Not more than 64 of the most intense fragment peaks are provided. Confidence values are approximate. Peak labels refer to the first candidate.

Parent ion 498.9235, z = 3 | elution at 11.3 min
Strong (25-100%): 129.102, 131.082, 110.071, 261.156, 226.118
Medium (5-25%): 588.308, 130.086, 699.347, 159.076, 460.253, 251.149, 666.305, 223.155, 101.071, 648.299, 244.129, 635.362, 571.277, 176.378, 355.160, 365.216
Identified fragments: 101.071: immonium Q, 129.102: y1-H2O, 130.086: y1-NH3, 131.082: y2²⁺, 159.076: b2, 244.129: y2-NH3, 261.156: y2, 460.253: y4, 571.277: y5-NH3, 588.308: y5, 648.299: b6-H2O, 666.305: b6, 699.347: y6-NH3
Peptide call: SADKYTLQQAQNK, 0.90
Error: +0.8 ppm
From protein: Class I hydrophobin B (rodB, E9QT94)
Residues the ladder does not order: S1-A2, D3-T6, L7-Q8, A10-Q11, N12-K13

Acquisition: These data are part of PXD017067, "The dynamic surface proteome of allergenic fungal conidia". Enzyme used for proteolysis: trypsin. Acquisition instrument: Q Exactive.